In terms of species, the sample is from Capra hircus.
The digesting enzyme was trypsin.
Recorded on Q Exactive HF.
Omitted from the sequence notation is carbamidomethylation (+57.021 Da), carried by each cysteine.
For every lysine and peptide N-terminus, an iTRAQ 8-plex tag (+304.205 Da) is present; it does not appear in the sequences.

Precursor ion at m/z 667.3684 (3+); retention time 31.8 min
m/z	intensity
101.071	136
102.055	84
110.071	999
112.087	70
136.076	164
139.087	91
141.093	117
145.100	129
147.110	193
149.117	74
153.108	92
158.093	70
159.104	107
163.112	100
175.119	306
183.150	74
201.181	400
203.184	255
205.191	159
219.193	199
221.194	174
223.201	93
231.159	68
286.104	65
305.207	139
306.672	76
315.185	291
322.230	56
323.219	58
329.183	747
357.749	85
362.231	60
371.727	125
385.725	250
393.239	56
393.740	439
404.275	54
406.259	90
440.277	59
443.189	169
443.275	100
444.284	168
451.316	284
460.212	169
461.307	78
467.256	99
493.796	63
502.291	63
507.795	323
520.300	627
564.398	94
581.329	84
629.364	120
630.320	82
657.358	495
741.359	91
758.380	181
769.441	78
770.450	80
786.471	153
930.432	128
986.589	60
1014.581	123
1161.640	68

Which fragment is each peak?
110.07,imm H
329.18,b3++
520.30,b2
657.36,b3
451.32,y1
385.73,b4++
136.08,imm Y
629.36,a3
467.26,b5++
564.40,y2
406.26,b1
770.45,b4
502.29,b2-H2O

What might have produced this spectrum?
- TNHIYVSSDDIK, 99%

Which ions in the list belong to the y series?
y1 and y2.

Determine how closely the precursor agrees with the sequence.
Taking 667.3685 as the calculated m/z, the error equals -0.1 ppm.

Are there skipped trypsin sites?
None were missed.

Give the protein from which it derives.
Pre-mRNA-processing-splicing factor 8 (A0A8C2RQZ4), residues 2087 to 2098; number of other genes with the same peptide: 2.